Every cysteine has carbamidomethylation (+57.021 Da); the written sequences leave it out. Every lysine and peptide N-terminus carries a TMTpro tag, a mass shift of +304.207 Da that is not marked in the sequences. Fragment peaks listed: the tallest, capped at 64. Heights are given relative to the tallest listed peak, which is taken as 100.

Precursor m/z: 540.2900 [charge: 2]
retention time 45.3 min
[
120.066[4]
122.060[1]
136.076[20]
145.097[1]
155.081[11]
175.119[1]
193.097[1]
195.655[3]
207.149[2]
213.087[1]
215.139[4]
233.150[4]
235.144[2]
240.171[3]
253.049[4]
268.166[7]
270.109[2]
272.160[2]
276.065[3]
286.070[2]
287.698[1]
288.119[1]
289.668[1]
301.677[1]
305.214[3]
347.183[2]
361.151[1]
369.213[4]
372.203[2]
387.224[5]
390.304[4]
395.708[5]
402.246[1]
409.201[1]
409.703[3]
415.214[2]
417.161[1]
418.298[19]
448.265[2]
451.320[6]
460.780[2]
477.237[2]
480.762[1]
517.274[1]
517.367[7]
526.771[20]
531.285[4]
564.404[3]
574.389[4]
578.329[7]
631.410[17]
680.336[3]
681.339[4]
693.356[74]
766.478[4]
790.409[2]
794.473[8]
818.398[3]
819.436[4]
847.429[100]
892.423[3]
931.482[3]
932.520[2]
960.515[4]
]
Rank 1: ICDPGLT
ID confidence: very strong
Modified residues: only the fixed ones; Chemical formula: C40[13C]7H79N9[15N]2O15S; Calculated monoisotopic mass: 1078.5653 Da; Mass error: +0.1 ppm; Intensity explained: 63%; Backbone bonds with an ion: 6 of 6; Peptide ends: one end was not made by the enzyme; Order taken from the database: none
Ions assigned:
y(1)+ 120.066
internal-PG 155.081
internal-DP 213.087
y(2)-H2O+ 215.139
y(2)+ 233.150
internal-PGL 268.166
internal-DPG 270.109
y(3)-H2O+ 272.160
internal-CD 276.065
cleaved tag 305.214
y(4)-H2O+ 369.213
y(4)+ 387.224
a(1)+ 390.304
b(1)+ 418.298
precursor-H2O++ 531.285
b(2)+ 578.329
b(3)+ 693.356
b(4)+ 790.409
a(5)+ 819.436
b(5)+ 847.429
a(6)+ 932.520
b(6)+ 960.515

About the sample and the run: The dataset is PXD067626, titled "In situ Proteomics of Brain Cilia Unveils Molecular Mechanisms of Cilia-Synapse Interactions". Material from Mus musculus was analysed. Proteolysis: trypsin. Peptides were fragmented with HCD.